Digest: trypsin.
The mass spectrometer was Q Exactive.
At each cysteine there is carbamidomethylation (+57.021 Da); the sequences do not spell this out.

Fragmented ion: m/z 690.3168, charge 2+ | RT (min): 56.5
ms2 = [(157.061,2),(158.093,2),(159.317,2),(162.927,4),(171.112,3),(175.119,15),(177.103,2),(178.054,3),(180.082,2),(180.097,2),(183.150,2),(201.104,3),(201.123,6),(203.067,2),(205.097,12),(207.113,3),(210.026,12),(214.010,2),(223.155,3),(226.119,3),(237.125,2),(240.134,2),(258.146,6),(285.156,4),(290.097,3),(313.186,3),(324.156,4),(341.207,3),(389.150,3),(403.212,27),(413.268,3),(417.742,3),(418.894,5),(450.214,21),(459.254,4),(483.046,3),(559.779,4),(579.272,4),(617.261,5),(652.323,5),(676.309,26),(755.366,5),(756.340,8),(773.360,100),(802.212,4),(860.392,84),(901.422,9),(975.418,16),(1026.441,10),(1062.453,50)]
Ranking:
  FGISDSPPESMGR [0.99]
PTMs: none; Theoretical neutral mass: 1378.6187 Da; Error: +0.2 ppm; Backbone bonds with an ion: 8 of 12; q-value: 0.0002; Order taken from the database: F1-G2, P8-E9, S10-G12
Peak annotations: {"y1-NH3": 158.093, "internal-GI": 171.112, "y1": 175.119, "a2": 177.103, "internal-IS": 201.123, "internal-SD": 203.067, "b2": 205.097, "internal-GIS-H2O": 240.134, "internal-GIS": 258.146, "internal-SDS": 290.097, "internal-PPE": 324.156, "y4": 450.214, "y11-H2O 2+": 579.272, "y6": 676.309, "y7-NH3": 756.340, "y7": 773.360, "y8": 860.392, "y9": 975.418, "y10": 1062.453}